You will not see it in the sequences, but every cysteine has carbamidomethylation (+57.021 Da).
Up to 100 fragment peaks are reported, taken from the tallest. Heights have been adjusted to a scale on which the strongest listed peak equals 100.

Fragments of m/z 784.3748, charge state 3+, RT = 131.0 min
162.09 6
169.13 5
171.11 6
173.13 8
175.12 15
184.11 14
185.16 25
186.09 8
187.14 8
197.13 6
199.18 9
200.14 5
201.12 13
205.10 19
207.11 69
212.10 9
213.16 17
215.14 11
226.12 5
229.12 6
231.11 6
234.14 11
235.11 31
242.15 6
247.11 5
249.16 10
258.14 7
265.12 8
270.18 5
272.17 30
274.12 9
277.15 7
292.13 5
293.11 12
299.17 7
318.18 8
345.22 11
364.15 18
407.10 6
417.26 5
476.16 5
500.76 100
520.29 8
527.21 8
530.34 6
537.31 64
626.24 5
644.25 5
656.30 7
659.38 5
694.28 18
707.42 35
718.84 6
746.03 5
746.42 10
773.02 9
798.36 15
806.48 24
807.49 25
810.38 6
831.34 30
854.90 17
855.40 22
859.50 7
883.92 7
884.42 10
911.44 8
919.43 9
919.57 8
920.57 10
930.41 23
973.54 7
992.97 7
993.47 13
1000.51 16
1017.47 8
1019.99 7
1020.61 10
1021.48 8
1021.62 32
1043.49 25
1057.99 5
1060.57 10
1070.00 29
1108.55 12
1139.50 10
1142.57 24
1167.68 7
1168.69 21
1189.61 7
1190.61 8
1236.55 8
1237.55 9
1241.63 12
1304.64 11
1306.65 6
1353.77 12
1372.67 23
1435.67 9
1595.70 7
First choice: FGISDGDTSVMVVLVHSEDESK, 0.90
Matched intensity: 15%
Protein's organism: Sparus aurata
Precursor neutral mass: 2350.103 Da
Order taken from the database: F1-G2, S4-V10, S17-E20, S21-K22
Ion assignments:
831.34	y7
1043.49	y9
1142.57	y10
930.41	y8
1372.67	y12
205.10	b2
694.28	y6
1241.63	y11
234.14	y2
1017.47	y19^2+
318.18	b3

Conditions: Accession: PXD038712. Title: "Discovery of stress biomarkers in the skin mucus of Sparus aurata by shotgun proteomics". Source organism: Sparus aurata. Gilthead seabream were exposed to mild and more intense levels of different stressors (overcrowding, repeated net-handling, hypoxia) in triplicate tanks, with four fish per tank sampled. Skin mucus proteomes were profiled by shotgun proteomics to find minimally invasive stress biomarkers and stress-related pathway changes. The protease here was trypsin. Tandem mass spectra were obtained on Q Exactive.